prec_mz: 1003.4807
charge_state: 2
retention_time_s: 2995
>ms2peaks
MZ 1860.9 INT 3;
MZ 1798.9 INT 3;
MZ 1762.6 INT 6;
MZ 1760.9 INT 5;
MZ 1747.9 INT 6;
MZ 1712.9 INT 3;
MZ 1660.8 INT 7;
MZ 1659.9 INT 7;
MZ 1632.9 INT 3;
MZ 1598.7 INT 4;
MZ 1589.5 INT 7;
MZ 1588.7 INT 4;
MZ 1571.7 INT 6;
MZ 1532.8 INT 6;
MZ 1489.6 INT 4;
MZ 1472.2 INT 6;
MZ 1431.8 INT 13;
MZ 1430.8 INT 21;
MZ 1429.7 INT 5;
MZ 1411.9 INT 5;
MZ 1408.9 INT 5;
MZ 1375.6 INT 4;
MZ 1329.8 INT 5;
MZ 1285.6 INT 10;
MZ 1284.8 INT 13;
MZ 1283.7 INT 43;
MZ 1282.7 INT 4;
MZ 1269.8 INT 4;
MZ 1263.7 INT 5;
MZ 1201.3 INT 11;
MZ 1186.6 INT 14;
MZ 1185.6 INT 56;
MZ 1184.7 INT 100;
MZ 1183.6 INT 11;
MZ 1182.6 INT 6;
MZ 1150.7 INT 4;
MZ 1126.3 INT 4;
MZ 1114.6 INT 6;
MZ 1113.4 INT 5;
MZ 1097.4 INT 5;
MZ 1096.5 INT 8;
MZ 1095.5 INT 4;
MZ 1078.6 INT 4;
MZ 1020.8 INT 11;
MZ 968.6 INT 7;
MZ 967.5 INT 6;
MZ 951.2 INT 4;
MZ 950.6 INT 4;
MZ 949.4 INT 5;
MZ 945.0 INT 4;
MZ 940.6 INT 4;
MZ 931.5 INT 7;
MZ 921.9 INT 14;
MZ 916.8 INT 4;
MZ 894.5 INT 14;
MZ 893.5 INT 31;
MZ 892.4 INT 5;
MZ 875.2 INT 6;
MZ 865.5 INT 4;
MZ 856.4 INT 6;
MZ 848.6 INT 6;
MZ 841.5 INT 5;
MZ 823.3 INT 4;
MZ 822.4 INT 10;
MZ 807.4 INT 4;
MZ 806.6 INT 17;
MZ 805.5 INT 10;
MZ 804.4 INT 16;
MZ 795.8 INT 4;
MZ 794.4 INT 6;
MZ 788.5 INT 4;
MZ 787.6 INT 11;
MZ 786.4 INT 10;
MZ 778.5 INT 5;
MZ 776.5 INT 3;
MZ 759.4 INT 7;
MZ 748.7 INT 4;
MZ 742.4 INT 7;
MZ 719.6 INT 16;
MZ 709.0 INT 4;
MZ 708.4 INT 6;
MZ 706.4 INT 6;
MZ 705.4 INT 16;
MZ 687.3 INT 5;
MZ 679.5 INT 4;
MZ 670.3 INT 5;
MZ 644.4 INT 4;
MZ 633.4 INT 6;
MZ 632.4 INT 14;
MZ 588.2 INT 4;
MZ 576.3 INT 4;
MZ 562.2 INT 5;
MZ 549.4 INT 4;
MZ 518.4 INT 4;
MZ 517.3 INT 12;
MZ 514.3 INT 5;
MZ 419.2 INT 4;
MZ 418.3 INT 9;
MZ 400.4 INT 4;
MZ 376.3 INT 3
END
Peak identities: 418.3 y_4, 517.3 y_5 +V, 632.4 y_6 +N(+0.98), 719.6 y_7 +S, 806.6 y_8 +S, 893.5 y_9 +S, 1184.7 y_11 +YQ, 1283.7 y_12 +V, 1430.8 y_13 +F, 1632.9 y_15 +TT, 576.3 b_6, 822.4 b_8 +FV, 1588.7 b_15, 1659.9 b_16 +A, 1760.9 b_17 +T, 400.4 y_4-18, 705.4 b_7-18, 804.4 b_8-18, 967.5 b_9-18, 1095.5 b_10-18, 1096.5 b_10-17, 1182.6 b_11-18, 1183.6 b_11-17, 1571.7 b_15-17, 794.4 a_8, 419.2 y_4 iso1, 518.4 y_5 iso1, 633.4 y_6 iso1, 805.5 b_8-18 iso1, 807.4 y_8 iso1, 823.3 b_8 iso1, 894.5 y_9 iso1, 1097.4 b_10-17 iso1, 1185.6 y_11 iso1, 1284.8 y_12 iso1, 1431.8 y_13 iso1, 1660.8 b_16 iso1
Proposed peptide: VC(+57.02)GGTTFVYQSSSN(+0.98)VATVK
Estimated confidence: 98%
PTMs: carbamidomethylation on C2 and deamidation on N14 | Formula: C86H136N22O31S | Calculated monoisotopic mass: 2004.9463 Da | Precursor mass error: +0.3 ppm | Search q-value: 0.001 | Measured neutral mass: 2004.947 Da | Residues whose order the peaks leave open: V1-G4, Y9-Q10, V18-K19

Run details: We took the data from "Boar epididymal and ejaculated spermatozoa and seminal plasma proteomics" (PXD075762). The sample was taken from Sus scrofa domesticus. Peptides were produced with trypsin as the protease. Peptides were fragmented with CID and the spectra were recorded on LTQ Orbitrap Velos. Low-resolution MS/MS; allow 0.5 m/z on fragment masses.